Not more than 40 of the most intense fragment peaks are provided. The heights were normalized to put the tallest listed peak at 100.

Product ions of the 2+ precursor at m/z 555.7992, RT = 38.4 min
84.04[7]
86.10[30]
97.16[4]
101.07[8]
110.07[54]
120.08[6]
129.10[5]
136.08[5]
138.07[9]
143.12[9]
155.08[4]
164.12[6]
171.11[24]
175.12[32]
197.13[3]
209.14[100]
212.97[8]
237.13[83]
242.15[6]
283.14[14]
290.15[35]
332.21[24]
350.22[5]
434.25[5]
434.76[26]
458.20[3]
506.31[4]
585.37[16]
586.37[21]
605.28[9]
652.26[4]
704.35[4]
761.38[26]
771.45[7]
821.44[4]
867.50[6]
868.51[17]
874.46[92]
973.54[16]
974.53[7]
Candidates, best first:
- HVLGVSLDDR (confidence 99%)
Modifications: none; Monoisotopic mass: 1109.5829 Da; Error: +0.8 ppm; Matched intensity: 74%; Backbone bonds with an ion: 7 of 9; Protein: Solute carrier family 2, facilitated glucose transporter member 2 (SLC2A2, P58351); Protein positions: 44-53; Taxon: Bos taurus
Fragment matches: 209.14 a2, 874.46 y8, 237.13 b2, 110.07 immonium H, 290.15 y2, 175.12 y1, 86.10 immonium L/I, 761.38 y7, 332.21 b3-H2O, 171.11 LG internal, 973.54 y9, 605.28 y5, 143.12 LG-CO internal, 350.22 b3, 821.44 b8, 704.35 y6, 506.31 b5

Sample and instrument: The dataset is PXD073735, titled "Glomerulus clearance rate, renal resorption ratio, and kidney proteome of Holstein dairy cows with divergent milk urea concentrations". Organism(s): Bos taurus. Digestion protease: trypsin. Acquisition was done on Q Exactive HF.